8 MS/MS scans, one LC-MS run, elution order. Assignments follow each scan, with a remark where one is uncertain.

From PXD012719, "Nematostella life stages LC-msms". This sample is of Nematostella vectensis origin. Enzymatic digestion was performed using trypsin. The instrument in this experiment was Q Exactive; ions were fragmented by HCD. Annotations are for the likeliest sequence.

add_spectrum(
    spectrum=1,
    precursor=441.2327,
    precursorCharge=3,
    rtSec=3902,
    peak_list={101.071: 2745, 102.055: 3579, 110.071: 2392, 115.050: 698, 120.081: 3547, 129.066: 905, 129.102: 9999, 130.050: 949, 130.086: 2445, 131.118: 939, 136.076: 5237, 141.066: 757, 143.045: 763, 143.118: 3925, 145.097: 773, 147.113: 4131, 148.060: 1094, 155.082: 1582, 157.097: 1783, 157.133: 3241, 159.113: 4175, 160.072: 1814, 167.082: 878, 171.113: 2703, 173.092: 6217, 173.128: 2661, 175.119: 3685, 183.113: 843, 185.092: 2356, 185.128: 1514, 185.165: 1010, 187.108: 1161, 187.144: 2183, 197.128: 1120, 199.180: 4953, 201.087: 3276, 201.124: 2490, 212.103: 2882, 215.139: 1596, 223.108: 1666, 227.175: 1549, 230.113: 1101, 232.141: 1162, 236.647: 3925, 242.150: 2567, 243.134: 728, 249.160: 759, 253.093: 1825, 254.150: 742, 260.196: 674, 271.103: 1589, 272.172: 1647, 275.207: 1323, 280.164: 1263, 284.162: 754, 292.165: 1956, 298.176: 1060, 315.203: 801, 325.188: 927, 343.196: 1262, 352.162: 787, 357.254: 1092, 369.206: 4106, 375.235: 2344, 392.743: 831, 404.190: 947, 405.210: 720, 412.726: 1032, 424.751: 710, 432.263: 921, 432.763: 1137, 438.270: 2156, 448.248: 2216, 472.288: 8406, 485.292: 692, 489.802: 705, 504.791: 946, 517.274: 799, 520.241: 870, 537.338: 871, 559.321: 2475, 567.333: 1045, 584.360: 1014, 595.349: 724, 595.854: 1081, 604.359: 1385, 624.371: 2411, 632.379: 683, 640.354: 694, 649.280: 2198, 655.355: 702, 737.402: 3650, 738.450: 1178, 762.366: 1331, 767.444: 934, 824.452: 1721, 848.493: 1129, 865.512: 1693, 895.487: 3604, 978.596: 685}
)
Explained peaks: imm. E (102.06), imm. F (120.08), y1 (175.12), y4^2 (236.65), y5^2 (280.16), y3 (375.24), b3 (405.21), y4 (472.29), b4 (520.24), y5 (559.32), b5 (649.28), b6 (762.37)
Putative peptide: KFEDELSPSLR at M+1
Confidence: confident

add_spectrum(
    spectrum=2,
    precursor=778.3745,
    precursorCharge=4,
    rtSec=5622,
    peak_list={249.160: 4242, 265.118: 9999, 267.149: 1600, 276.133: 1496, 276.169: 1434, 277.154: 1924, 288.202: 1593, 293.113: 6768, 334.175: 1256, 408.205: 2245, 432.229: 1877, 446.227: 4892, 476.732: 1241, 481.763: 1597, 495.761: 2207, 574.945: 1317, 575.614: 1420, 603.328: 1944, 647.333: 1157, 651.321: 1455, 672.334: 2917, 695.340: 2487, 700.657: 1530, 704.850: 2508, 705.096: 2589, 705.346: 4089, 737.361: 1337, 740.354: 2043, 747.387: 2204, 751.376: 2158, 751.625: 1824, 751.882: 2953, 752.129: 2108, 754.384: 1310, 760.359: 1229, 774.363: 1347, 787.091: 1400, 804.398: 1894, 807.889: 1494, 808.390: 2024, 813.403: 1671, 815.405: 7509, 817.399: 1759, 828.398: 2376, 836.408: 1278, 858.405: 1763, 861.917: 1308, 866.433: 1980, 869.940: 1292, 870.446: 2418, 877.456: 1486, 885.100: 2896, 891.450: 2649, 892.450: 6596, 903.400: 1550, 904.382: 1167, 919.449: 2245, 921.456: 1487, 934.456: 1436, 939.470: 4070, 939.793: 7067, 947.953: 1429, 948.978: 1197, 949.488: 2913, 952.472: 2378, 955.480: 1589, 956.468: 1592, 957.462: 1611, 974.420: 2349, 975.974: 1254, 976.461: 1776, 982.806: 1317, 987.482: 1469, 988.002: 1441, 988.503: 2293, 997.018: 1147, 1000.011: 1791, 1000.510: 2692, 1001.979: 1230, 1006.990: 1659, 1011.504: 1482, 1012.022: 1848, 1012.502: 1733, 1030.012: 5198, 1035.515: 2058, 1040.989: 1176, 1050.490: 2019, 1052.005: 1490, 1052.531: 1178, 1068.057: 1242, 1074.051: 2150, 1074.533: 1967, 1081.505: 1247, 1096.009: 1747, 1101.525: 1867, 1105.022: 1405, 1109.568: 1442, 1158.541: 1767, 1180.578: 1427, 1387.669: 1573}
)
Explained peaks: a2 (265.12), y2 (288.20), b2 (293.11), int YGI (334.18), y6^2 (408.21), y7^2 (476.73), y14^3 (574.95), y4 (603.33), y23^4 (704.85), y23^4 M+1 (705.10), y23^4 M+2 (705.35), y12^2 (740.35), y13^2 (804.40), y6 (815.41), y20^3 (828.40), y14^2 (861.92), y22^3 (885.10), y7-H2O (934.46), y23^3 (939.47), y7 (952.47), y16^2 (975.97), b8-H2O (1011.50), b8-H2O M+1 (1012.50), y8 (1081.51), y18-NH3^2 (1096.01), b9 (1158.54), y9 (1180.58)
Putative peptide: YEYGIFKQEIDDKGNQVEHPDEWLR at M+2
Confidence: confident

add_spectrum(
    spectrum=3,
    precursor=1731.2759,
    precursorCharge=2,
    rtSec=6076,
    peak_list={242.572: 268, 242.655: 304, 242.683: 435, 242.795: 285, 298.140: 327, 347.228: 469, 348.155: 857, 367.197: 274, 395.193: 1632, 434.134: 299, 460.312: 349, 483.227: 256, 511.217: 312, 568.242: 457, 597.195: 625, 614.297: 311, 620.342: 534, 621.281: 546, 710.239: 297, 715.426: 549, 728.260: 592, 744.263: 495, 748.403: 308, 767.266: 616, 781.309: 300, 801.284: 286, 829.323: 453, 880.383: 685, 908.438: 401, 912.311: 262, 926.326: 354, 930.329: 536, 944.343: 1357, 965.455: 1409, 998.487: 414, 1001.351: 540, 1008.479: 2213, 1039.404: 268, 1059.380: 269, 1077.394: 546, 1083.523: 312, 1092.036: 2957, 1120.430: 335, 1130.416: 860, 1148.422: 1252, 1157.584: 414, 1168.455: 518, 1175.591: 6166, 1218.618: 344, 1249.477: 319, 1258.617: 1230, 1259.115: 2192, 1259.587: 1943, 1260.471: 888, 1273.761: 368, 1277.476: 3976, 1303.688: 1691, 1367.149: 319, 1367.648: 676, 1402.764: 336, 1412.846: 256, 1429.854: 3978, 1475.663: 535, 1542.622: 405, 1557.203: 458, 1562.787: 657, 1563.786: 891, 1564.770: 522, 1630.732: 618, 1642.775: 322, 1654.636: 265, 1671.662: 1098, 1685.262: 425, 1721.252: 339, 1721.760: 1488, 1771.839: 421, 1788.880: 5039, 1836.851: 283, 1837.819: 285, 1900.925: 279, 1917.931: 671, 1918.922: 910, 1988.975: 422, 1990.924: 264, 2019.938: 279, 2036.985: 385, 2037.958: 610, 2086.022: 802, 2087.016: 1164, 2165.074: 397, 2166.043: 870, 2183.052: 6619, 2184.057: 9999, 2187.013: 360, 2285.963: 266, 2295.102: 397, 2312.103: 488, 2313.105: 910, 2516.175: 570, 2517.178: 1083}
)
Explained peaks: int PAE (298.14), y3 (347.23), b3 (348.16), int EPPA (395.19), int GC[Carbamidomethyl]TD (434.13), y4 (460.31), a4 (483.23), b4 (511.22), b5 (568.24), int PEC[Carbamidomethyl]VK (614.30), y5 (620.34), b6 (728.26), y6 (748.40), b7 (829.32), y7 (908.44), b8-H2O (926.33), b8 (944.34), y8 (965.46), b9 (1001.35), y19-NH3^2 (1083.52), y19^2 (1092.04), b10-H2O (1130.42), b10 (1148.42), y10-H2O (1157.58), y10 (1175.59), a11 (1249.48), y22^2 (1258.62), y22^2 M+1 (1259.12), b11 (1277.48), y11 (1303.69), y12 (1402.76), b14 (1542.62), y13 (1562.79), y13 M+1 (1563.79), b15 (1671.66), parent-H2O^2 (1721.25), parent-NH3^2 (1721.76), y15-NH3 (1771.84), y15 (1788.88), y16-NH3 (1900.93), y16 (1917.93), y16 M+1 (1918.92), y17 (1988.98), y18 (2086.02), y18 M+1 (2087.02), y19-H2O (2165.07), y19-NH3 (2166.04), y19 (2183.05), y19 M+1 (2184.06), y20-NH3 (2295.10), y20 (2312.10), y20 M+1 (2313.11), y22 (2516.18), y22 M+1 (2517.18)
Putative peptide: AEFYGC[Carbamidomethyl]TDGFEPPAEPEC[Carbamidomethyl]VKPLGC[Carbamidomethyl]QC[Carbamidomethyl]LSIK at M+2
Confidence: confident

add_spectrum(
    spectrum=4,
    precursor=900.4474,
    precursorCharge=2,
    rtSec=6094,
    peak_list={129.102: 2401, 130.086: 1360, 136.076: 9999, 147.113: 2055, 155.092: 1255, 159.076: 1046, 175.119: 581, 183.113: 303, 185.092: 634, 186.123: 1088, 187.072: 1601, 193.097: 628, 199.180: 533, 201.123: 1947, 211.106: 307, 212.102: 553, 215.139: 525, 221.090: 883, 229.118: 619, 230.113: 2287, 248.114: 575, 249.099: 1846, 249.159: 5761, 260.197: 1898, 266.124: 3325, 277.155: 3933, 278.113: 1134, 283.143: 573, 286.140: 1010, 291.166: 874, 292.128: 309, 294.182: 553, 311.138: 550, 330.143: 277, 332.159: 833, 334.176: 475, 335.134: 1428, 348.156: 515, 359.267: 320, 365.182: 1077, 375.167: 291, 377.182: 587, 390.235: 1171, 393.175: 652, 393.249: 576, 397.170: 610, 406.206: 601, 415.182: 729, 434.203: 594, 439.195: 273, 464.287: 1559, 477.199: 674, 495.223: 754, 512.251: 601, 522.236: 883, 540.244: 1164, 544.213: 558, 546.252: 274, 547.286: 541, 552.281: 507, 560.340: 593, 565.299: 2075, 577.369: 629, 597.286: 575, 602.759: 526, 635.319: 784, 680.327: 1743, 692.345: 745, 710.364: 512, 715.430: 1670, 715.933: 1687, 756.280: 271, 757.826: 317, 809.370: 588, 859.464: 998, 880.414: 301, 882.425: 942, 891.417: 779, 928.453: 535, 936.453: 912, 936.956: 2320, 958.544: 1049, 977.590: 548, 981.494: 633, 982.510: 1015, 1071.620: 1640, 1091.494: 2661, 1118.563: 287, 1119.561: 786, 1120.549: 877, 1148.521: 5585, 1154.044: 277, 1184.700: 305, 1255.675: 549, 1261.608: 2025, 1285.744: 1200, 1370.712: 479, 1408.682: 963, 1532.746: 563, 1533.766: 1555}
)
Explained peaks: y1-H2O (129.10), y1-NH3 (130.09), imm. Y (136.08), y1 (147.11), b2-H2O (248.11), b2-NH3 (249.10), y2 (260.20), b2 (266.12), y3-NH3 (390.24), y4 (464.29), b4 (544.21), y5-NH3 (560.34), y5 (577.37), y13 (1532.75)
Putative peptide: HQYDYDAQTVIGFLK at M+2
Confidence: leaning
Alternative assignments: TGAYFLGPNAENGNVFK at M+1 (doubtful)
More than one peptide fits the precursor and some of the fragments.

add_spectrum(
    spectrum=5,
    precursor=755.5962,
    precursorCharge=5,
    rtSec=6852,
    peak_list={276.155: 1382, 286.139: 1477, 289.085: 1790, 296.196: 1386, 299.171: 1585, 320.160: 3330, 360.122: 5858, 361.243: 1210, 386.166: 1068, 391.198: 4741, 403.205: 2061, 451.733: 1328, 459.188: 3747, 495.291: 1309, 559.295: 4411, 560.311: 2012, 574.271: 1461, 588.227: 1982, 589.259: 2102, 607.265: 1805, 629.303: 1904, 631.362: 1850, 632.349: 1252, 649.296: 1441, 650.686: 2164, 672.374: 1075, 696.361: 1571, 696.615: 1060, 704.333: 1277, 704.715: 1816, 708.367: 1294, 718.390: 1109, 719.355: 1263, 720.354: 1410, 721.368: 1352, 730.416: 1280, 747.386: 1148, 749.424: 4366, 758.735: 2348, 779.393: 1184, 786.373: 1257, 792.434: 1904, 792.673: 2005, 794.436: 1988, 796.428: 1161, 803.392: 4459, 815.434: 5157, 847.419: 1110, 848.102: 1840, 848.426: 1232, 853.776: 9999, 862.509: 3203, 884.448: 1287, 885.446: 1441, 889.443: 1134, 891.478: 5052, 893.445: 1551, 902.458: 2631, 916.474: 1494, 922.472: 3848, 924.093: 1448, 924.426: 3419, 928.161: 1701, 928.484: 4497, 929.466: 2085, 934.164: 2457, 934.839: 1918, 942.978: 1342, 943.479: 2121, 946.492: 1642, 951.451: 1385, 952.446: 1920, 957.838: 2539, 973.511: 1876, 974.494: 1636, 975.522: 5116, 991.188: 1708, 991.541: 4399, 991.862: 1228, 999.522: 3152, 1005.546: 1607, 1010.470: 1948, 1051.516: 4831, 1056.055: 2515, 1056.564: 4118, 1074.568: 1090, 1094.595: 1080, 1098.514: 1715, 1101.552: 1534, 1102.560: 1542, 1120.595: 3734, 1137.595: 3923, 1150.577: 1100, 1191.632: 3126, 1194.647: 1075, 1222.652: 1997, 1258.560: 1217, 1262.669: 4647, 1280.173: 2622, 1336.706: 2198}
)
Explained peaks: y2 (276.16), int IDG (286.14), int PVV (296.20), int VAQ (299.17), b3 (391.20), int PVVAQ (495.29), y9^2 (574.27), b5-H2O (589.26), b5 (607.27), b6 (704.33), y19^3 (758.74), b7-NH3 (786.37), y20^3 (796.43), b7 (803.39), y21^3 (815.43), y7 (847.42), y7 M+1 (848.43), y22^3 (853.78), b8-H2O (884.45), b8-NH3 (885.45), y23^3 (891.48), y15^2 (893.45), b8 (902.46), y24^3 (934.16), y16^2 (942.98), y16^2 M+1 (943.48), y25^3 (957.84), b9 (973.51), y17^2 (999.52), y8 (1010.47), y18^2 (1056.06), y18^2 M+1 (1056.56), b10 (1101.55), b10 M+1 (1102.56), y19^2 (1137.60), y21^2 (1222.65), y22^2 (1280.17), y23^2 (1336.71)
Putative peptide: NLYSEPVVAQIDGLYLLVRPNTGIHYNAEKEEK at M+1
Confidence: confident

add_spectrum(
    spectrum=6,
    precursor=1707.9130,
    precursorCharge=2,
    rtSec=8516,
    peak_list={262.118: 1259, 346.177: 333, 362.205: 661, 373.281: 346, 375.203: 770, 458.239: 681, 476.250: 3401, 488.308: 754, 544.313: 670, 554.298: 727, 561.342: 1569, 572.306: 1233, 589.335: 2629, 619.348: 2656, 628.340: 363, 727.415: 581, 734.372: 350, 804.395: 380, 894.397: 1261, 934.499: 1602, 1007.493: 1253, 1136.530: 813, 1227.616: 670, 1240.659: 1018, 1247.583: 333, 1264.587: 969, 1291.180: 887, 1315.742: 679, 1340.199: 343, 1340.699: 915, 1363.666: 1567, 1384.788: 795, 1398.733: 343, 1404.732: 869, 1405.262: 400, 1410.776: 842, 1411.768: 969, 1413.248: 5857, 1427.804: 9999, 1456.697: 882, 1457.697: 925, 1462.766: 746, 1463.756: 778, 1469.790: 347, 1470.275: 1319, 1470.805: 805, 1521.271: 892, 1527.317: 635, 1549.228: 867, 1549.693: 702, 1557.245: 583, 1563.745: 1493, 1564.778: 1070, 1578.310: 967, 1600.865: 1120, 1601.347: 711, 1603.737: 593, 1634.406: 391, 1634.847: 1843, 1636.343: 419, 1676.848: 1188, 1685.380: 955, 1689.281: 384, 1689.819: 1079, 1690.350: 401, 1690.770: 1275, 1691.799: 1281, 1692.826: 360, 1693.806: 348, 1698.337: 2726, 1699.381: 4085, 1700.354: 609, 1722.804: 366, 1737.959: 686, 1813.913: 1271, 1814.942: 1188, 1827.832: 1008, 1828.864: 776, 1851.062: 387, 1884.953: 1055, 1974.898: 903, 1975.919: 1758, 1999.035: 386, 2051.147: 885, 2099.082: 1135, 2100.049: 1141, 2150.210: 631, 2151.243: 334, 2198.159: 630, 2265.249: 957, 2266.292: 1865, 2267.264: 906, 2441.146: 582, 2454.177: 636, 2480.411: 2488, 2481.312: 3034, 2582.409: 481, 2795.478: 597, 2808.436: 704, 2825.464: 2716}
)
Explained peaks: int PFT (346.18), b3 (362.21), y3 (373.28), int LFN (375.20), b4-H2O (458.24), b4 (476.25), y4 (488.31), a5 (561.34), b5-NH3 (572.31), b5 (589.34), y5 (619.35), y6 (734.37), y7 (894.40), b8 (934.50), y8 (1007.49), y9 (1136.53), y10-NH3 (1247.58), y10 (1264.59), y11 (1363.67), b24^2 (1398.73), y24-H2O^2 (1404.73), y25^2 (1470.28), y26^2 (1527.32), y13 (1563.75), b27^2 (1578.31), y27^2 (1600.87), b28^2 (1634.85), y14 (1676.85), parent-NH3^2 (1699.38), y15 (1813.91), y16 (1884.95), y18 (2099.08), b19 (2151.24), y19 (2198.16), y21 (2481.31), y24-H2O (2808.44)
Putative peptide: TLFNIPFTPK[Carboxymethyl]VTLAHLTVVQELC[Carbamidomethyl]DMDLLK
Confidence: leaning

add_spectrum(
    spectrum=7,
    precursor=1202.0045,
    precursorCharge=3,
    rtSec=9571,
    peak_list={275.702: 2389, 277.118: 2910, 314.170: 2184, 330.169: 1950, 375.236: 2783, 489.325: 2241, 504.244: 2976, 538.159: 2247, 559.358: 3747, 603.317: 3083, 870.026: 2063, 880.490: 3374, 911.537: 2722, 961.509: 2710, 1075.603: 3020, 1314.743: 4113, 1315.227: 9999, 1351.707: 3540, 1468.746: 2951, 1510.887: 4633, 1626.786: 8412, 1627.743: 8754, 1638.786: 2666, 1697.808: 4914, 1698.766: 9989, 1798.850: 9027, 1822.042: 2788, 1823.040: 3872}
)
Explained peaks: b3 (314.17), y8 (880.49), y17^2 (911.54), y14 (1510.89), y17 (1822.04), y17 M+1 (1823.04)
Putative peptide: AEITLFLADPVLDYAFPTLPGHILIGPVNIQPR at M+3
Confidence: tentative

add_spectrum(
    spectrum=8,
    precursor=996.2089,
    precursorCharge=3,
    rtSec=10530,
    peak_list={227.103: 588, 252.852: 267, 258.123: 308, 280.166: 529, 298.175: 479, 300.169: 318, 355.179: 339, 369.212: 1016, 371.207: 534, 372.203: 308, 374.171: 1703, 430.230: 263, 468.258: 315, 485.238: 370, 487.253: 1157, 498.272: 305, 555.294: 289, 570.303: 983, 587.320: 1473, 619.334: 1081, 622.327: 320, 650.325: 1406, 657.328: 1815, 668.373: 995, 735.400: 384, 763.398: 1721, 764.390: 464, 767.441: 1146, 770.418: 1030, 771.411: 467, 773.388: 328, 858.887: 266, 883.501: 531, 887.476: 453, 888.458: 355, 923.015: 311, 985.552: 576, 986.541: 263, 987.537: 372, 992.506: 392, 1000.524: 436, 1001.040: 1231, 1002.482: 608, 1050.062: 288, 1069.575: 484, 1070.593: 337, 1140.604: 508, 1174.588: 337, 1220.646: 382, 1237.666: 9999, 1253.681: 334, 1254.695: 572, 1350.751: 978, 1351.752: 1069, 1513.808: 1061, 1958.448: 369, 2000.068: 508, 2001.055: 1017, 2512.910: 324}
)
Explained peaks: int PE (227.10), int AW (258.12), int PSL-H2O (280.17), int PSL (298.18), int WL (300.17), int PSLA (369.21), int LAW (371.21), int PEF (374.17), int IPAW (468.26), int PEFL (487.25), b5-H2O (498.27), int PSLAW (555.29), y5 (570.30), b6 (587.32), y11^2 (619.33), y6 (657.33), int PSLAWL (668.37), int PEFLYI (763.40), y7 (770.42), b7 (773.39), y8 (883.50), y15^2 (887.48), b9 (985.55), y17^2 (1000.52), y18^2 (1050.06), y9 (1069.58), y10 (1140.60), y11-NH3 (1220.65), y11 (1237.67), y12 (1350.75), y12 M+1 (1351.75), y13 (1513.81), y17 (2000.07), y17 M+1 (2001.06)
Putative peptide: AFPSLAWLVPEFLYIPAWLISANTHK at M+2
Confidence: confident